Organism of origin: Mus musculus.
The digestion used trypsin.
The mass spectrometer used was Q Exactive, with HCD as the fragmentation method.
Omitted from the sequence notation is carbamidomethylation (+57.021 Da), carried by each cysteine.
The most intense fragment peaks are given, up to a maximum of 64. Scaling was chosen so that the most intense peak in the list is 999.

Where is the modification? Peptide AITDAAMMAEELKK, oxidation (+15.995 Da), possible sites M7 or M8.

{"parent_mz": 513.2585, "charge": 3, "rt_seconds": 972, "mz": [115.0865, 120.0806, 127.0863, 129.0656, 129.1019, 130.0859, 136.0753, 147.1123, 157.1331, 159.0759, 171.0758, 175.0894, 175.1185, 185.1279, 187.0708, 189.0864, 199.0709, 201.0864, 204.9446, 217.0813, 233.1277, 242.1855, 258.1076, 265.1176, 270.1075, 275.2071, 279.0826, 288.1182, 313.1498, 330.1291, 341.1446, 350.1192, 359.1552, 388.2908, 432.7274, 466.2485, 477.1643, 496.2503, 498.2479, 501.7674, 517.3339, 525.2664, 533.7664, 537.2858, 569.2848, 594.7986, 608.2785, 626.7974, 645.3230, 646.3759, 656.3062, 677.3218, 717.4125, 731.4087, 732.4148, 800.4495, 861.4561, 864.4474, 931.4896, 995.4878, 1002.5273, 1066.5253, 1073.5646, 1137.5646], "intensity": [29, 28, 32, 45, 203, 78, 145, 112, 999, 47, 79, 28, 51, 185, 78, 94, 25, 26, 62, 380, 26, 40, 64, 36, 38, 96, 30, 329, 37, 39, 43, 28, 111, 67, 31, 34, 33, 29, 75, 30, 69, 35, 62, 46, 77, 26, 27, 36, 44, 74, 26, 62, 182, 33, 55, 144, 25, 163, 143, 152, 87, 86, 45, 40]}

The modified site is M8, giving AITDAAMM(ox)AEELKK. What is seen for y7^2 at 432.7274 and y7 at 864.4474 fits M8 and does not fit M7.

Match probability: 99%
Peak labels: 147.1123 y1 | 275.2071 y2 | 388.2908 y3 | 517.3339 y4 | 646.3759 y5 | 717.4125 y6 | 864.4474 y7 | 432.7274 y7^2 | 995.4878 y8 | 498.2479 y8^2 | 1066.5253 y9 | 533.7664 y9^2 | 1137.5646 y10 | 569.2848 y10^2 | 626.7974 y11^2 | 677.3218 y12^2 | 185.1279 b2 | 129.1019 y1-18 | 130.0859 y1-17 | 800.4495 y7-64 | 931.4896 y8-64 | 466.2485 y8-64^2 | 1002.5273 y9-64 | 501.7674 y9-64^2 | 1073.5646 y10-64 | 537.2858 y10-64^2 | 594.7986 y11-64^2 | 645.3230 y12-64^2 | 525.2664 b6-18 | 656.3062 b7-18 | 157.1331 a2 | 159.0759 int DA-28 | 187.0708 int DA | 189.0864 int TD-28 | 199.0709 int TD-18 | 201.0864 int AE | 217.0813 int TD | 242.1855 int LK | 258.1076 int DAA | 270.1075 int TDA-18 | 279.0826 int MM(ox) | 288.1182 int TDA | 330.1291 int AEE | 350.1192 int AMM(ox) | 359.1552 int TDAA | 477.1643 int M(ox)AEE